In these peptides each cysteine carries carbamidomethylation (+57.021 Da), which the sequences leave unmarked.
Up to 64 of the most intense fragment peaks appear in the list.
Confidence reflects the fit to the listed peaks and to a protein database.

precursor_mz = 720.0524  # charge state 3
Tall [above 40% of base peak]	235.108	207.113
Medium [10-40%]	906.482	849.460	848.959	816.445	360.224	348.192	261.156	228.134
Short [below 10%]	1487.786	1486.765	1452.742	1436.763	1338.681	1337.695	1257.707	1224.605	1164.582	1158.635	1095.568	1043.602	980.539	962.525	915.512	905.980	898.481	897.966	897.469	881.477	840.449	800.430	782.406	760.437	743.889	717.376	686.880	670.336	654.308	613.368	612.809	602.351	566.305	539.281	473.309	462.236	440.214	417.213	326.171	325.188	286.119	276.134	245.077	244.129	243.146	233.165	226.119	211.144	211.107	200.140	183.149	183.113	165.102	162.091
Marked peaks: {"261.156": "y2", "360.224": "y3", "473.309": "y4", "602.351": "y5", "717.376": "y6", "816.445": "y7", "915.512": "y8", "1043.602": "y9", "1158.635": "y10", "1257.707": "y11", "1486.765": "y13", "743.889": "y13++", "800.430": "y14++", "848.959": "y15++", "905.980": "y16++", "962.525": "y17++", "235.108": "b2", "348.192": "b3", "462.236": "b4", "243.146": "y2-H2O", "244.129": "y2-NH3", "898.481": "y8-NH3", "840.449": "y15-NH3++", "897.469": "y16-NH3++", "207.113": "a2", "183.149": "int. PL-CO", "200.140": "int. LN-CO", "211.144": "int. PL", "228.134": "int. LN", "245.077": "int. DE", "325.188": "int. LNP", "326.171": "int. PLD", "440.214": "int. NPLD", "539.281": "int. PLDNV", "654.308": "int. PLDNVD", "849.460": "y15++ isotope", "897.966": "y16-NH3++ isotope", "906.482": "y16++ isotope"}
Proposed sequence: SFLNPLDNVDKVVDEIVNK
Conf.: secure, 99%
Runners-up: n/a
PTMs: none
Formula: C96H156N24O32
Calculated mass: 2157.1317 Da
Mass error: +1.7 ppm
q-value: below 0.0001
Organism: Entamoeba histolytica
Precursor neutral mass: 2157.135 Da

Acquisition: Species: Entamoeba histolytica HM-1:IMSS. Enzyme used for proteolysis: trypsin. Instrument of acquisition: Orbitrap Fusion Lumos.